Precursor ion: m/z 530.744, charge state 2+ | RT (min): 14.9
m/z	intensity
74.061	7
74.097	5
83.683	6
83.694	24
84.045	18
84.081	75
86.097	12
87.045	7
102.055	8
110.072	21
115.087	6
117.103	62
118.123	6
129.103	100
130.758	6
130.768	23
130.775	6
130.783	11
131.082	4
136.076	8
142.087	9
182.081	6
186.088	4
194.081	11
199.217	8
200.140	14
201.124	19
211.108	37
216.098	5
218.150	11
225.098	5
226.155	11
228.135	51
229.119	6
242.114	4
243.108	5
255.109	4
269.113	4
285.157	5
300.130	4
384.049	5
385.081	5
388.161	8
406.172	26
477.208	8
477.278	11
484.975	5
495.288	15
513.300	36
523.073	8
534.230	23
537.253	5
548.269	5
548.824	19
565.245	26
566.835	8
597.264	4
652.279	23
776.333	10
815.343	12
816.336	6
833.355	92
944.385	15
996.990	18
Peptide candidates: {"VQGGGQGAHSY": "near certain, 99%"}
Modifications: none; Elemental formula: C44H65N15O16; Calculated monoisotopic mass: 1059.4734 Da; Matched intensity: 36%; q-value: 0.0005; Species: Homo sapiens; Order not shown by the fragments: V1-Q2, G4-Q6
Labelled peaks:
74.061	7	unassigned
74.097	5	unassigned
83.683	6	unassigned
83.694	24	unassigned
84.045	18	immonium Q-NH3
84.081	75	unassigned
86.097	12	unassigned
87.045	7	unassigned
102.055	8	unassigned
110.072	21	immonium H
115.087	6	unassigned
117.103	62	unassigned
118.123	6	unassigned
129.103	100	unassigned
130.758	6	unassigned
130.768	23	unassigned
130.775	6	unassigned
130.783	11	unassigned
131.082	4	unassigned
136.076	8	immonium Y
142.087	9	unassigned
182.081	6	y1
186.088	4	unassigned
194.081	11	unassigned
199.217	8	unassigned
200.140	14	a2
201.124	19	unassigned
211.108	37	b2-NH3
216.098	5	unassigned
218.150	11	unassigned
225.098	5	unassigned
226.155	11	unassigned
228.135	51	b2
229.119	6	unassigned
242.114	4	unassigned
243.108	5	QGG internal
255.109	4	unassigned
269.113	4	y2
285.157	5	b3
300.130	4	QGGG internal
384.049	5	unassigned
385.081	5	unassigned
388.161	8	y3-H2O
406.172	26	y3
477.208	8	y4
477.278	11	unassigned
484.975	5	unassigned
495.288	15	unassigned
513.300	36	unassigned
523.073	8	unassigned
534.230	23	y5
537.253	5	unassigned
548.269	5	unassigned
548.824	19	unassigned
565.245	26	unassigned
566.835	8	unassigned
597.264	4	unassigned
652.279	23	unassigned
776.333	10	y8
815.343	12	y9-H2O
816.336	6	y9-NH3
833.355	92	y9
944.385	15	y10-NH3
996.990	18	unassigned

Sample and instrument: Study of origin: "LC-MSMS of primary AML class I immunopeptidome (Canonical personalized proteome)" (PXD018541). Material from Homo sapiens was analysed. The sample: material: leukemic blasts; clinical group: acute myeloid leukemia; extract: MHC class I peptides. The analysis was done without digesting the sample with a protease. The experiment used Q Exactive HF as its mass spectrometer.